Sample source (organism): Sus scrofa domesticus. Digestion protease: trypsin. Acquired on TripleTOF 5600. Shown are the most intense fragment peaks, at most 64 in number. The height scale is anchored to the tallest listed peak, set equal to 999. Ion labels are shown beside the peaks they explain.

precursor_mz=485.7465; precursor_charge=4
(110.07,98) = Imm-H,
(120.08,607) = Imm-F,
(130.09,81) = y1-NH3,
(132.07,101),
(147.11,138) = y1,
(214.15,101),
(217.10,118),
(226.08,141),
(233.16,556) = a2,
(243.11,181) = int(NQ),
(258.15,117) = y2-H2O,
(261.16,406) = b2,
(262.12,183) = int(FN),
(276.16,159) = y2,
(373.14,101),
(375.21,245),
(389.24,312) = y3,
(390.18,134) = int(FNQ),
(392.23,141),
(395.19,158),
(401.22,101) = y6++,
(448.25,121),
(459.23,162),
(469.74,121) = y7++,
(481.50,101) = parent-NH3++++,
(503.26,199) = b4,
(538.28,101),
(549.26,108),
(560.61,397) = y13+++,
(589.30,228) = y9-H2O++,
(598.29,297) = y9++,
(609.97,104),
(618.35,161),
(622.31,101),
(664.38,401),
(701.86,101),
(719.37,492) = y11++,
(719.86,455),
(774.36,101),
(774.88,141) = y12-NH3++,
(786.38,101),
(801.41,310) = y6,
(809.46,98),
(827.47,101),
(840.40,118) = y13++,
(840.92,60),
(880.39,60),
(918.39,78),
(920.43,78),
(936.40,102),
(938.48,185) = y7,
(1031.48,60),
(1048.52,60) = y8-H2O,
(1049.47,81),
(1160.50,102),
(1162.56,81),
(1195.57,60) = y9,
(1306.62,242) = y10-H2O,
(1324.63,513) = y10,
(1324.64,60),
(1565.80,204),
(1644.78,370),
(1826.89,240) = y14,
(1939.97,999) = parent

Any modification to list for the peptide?
No reportable modification.

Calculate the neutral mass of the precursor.
Computed: 1938.957 Da. Method: (m/z − 1.00728) × 4.

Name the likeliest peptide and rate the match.
LFNQLEEQHHFQIEK
Confidence: high

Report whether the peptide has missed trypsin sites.
There are none.